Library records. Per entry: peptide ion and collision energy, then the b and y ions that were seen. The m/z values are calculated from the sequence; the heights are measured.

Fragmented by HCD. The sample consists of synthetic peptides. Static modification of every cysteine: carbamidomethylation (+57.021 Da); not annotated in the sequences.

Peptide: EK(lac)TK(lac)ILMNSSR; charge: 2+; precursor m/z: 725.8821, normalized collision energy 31
175.119 260 y1+
262.151 124 y2+
330.166 382 b2+
349.183 191 y3+
431.214 127 b3+
463.226 386 y4+
561.303 108 y9++
594.266 515 y5+
631.330 45 b4+
661.361 14 y10++
707.350 999 y6+
744.414 15 b5+
820.435 500 y7+
857.498 3 b6+
1020.551 271 y8+
1121.598 626 y9+
1189.613 20 b9+
1321.714 27 y10+

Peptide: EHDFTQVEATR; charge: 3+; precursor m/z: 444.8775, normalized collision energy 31
175.119 429 y1+
238.627 10 y4++
267.109 86 b2+
276.167 84 y2+
315.630 46 b5++
347.204 581 y3+
352.190 5 y6++
379.659 46 b6++
382.136 152 b3+
476.246 999 y4+
476.248 999 y8++
529.204 142 b4+
575.315 639 y5+
630.252 148 b5+
703.373 62 y6+
758.310 224 b6+
857.379 30 b7+

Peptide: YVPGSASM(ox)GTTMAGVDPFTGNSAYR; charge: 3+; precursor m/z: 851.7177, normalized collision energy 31
175.119 212 y1+
263.139 108 b2+
338.182 129 y2+
360.192 16 b3+
417.213 88 b4+
496.251 69 y4+
504.245 195 b5+
506.746 211 y9++
564.259 71 y10++
610.294 207 y5+
642.304 19 y12++
662.314 43 b7+
667.316 291 y6+
768.363 471 y7+
844.391 10 y16++
915.432 102 y8+
1012.485 999 y9+
1127.512 175 y10+
1146.007 66 y23++
1226.580 10 y11+
1283.601 92 y12+
1354.639 106 y13+

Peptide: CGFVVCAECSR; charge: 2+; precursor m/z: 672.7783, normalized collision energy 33
175.119 125 y1+
218.059 351 b2+
262.151 20 y2+
365.128 971 b3+
422.182 97 y3+
441.184 19 y7++
464.196 128 b4+
551.224 96 y4+
563.265 16 b5+
622.261 215 y5+
782.292 735 y6+
881.360 999 y7+
980.429 544 y8+
1127.497 139 y9+
1184.519 62 y10+

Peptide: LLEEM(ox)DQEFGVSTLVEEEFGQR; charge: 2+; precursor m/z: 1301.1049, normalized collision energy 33
175.119 764 y1+
227.175 369 b2+
360.199 295 y3+
507.267 265 y4+
636.310 397 y5+
747.323 235 b6+
765.353 543 y6+
894.395 651 y7+
993.464 599 y8+
1207.595 323 y10+
1294.627 999 y11+
1450.717 599 y13+
1597.786 558 y14+

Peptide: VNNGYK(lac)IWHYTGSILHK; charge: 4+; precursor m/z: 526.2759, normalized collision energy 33
147.113 353 y1+
214.119 549 b2+
284.172 752 y2+
328.162 85 b3+
385.183 160 b4+
397.256 464 y3+
510.340 89 y4+
518.952 134 y12+++
528.285 866 y9++
548.246 96 b5+
597.372 120 y5+
621.325 755 y10++
654.393 489 y6+
674.328 84 b10++
677.867 541 y11++
777.925 999 y12++
859.457 107 y13++
887.967 245 y14++
918.504 927 y8+
1055.563 468 y9+
1241.643 187 y10+

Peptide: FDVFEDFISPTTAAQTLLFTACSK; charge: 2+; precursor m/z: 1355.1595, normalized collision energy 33
147.113 309 y1+
234.145 264 y2+
263.103 888 b2+
362.171 943 b3+
394.175 599 y3+
465.213 585 y4+
509.239 234 b4+
566.260 835 y5+
638.282 294 b5+
713.329 928 y6+
753.309 540 b6+
826.413 999 y7+
900.377 252 b7+
939.497 395 y8+
1040.544 439 y9+
1168.603 232 y10+
1239.640 189 y11+
1609.825 815 y15+
1696.857 637 y16+
1809.942 220 y17+

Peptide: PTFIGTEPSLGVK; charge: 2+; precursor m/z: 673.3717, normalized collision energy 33
147.113 252 y1+
199.108 322 b2+
246.181 24 y2+
303.203 126 y3+
346.176 335 b3+
416.287 85 y4+
444.245 17 y9++
459.260 58 b4+
503.319 26 y5+
516.282 26 b5+
574.322 19 y11++
600.372 574 y6+
729.414 66 y7+
746.372 48 b7+
830.462 158 y8+
887.483 999 y9+
1000.567 422 y10+
1147.636 305 y11+
1248.683 172 y12+

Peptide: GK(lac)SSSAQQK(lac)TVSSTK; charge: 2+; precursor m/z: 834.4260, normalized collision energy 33
147.113 174 y1+
248.160 140 y2+
258.145 999 b2+
335.193 258 y3+
345.177 509 b3+
422.225 689 y4+
521.293 314 y5+
622.341 597 y6+
822.457 420 y7+
950.515 443 y8+
1078.574 373 y9+
1149.611 430 y10+
1236.643 510 y11+
1323.675 459 y12+
1410.707 894 y13+

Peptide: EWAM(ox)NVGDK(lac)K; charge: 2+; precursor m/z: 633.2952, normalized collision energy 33
147.113 304 y1+
316.129 156 b2+
347.229 989 y2+
387.166 76 b3+
440.216 50 y7++
462.256 148 y3+
475.734 21 y8++
519.277 999 y4+
618.346 333 y5+
732.389 571 y6+
879.424 242 y7+
950.461 335 y8+

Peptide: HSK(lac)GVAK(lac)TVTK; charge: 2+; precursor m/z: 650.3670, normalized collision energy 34
147.113 562 y1+
225.098 824 b2+
248.160 999 y2+
347.229 270 y3+
425.214 190 b3+
426.732 94 b7++
448.277 256 y4+
477.256 189 b8++
482.236 89 b4+
538.322 47 y9++
577.314 77 b10++
581.304 438 b5+
648.393 199 y5+
652.341 356 b6+
719.430 397 y6+
818.498 115 y7+
852.457 397 b7+
875.520 686 y8+
953.505 356 b8+
1052.573 177 b9+
1075.636 674 y9+
1153.621 131 b10+
1162.668 963 y10+

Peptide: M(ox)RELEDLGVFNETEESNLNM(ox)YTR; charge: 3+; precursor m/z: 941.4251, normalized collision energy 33
175.119 433 y1+
276.167 119 y2+
395.674 52 b6++
439.230 239 y3+
480.726 148 b8++
530.261 53 b9++
546.270 50 b4+
586.265 102 y4+
675.313 146 b5+
700.308 410 y5+
725.338 93 b12++
790.340 406 b6+
813.392 291 y6+
903.424 214 b7+
927.435 276 y7+
960.426 780 y16++
960.445 780 b8+
1014.467 397 y8+
1059.514 999 b9+
1143.510 324 y9+
1192.523 63 b20++
1206.582 333 b10+
1272.552 178 y10+
1320.625 126 b11+
1373.600 167 y11+
1449.668 84 b12+